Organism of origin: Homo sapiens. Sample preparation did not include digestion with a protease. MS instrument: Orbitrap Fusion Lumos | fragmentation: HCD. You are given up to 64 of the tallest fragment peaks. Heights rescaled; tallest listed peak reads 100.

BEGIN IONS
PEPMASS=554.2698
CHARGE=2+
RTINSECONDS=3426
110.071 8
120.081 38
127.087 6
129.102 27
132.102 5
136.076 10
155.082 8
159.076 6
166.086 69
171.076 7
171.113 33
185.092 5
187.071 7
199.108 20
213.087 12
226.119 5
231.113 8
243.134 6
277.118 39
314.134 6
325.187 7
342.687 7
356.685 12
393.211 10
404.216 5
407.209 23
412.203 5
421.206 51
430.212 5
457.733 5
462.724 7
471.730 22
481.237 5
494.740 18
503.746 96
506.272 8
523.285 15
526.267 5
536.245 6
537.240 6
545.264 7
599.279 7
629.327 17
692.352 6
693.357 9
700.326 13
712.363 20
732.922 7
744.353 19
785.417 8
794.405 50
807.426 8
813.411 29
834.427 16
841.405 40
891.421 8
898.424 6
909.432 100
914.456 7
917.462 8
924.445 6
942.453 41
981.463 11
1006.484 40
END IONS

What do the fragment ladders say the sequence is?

From precursor m/z 554.2698 and charge 2+, the neutral mass comes to 1106.525 Da.

We read the y series from the C-terminus, starting from water plus a proton (19.018):
y1 166.086: +147.068 = F
y 693.357: +527.271 = residues left unassigned
y 794.405: +101.048 = T
y 909.432: +115.027 = D
y 1006.484: +97.052 = P
What remains between the final y ion and the whole peptide (MH+)? 101.05 = T

b-ion ladder, read starting at the N-terminus, from a single proton (1.007):
b2 199.108: +198.101 = a gap, perhaps P + T
b3 314.134: +115.026 = D
b 700.326: +386.192 = residues left unassigned
b 813.411: +113.085 = L/I
b 942.453: +129.042 = E
How far from the last b ion to MH+ minus water? 147.07 = F

Between the cleavages of b 700.326 and y 693.357, by the precursor mass: 285.14 = a gap, perhaps E + R, or V + W

Reading, N- to C-terminus: TPDT<gap 285.14>LEF (unresolved stretches are given as masses). Any L could be I.

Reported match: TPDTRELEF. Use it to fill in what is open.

RE accounts for the 285.14 gap (calc. 285.144).
Calculated mass 1106.524 Da; observed 1106.525 Da.

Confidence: 99%
Fragment matches:
* 120.08 = imm(F)
* 166.09 = y1
* 171.11 = a2
* 185.09 = internal-PD-CO
* 199.11 = b2
* 213.09 = internal-PD
* 243.13 = internal-EL
* 277.12 = y2-H2O
* 314.13 = b3
* 407.21 = b7++
* 462.72 = b8-H2O++
* 471.73 = b8++
* 494.74 = y8-H2O++
* 503.75 = y8++
* 545.26 = precursor-H2O++
* 599.28 = internal-PDTRE
* 693.36 = y5
* 700.33 = b6
* 712.36 = internal-PDTREL
* 785.42 = a7
* 794.41 = y6
* 813.41 = b7
* 891.42 = y7-H2O
* 909.43 = y7
* 914.46 = a8
* 924.45 = b8-H2O
* 942.45 = b8
* 1006.48 = y8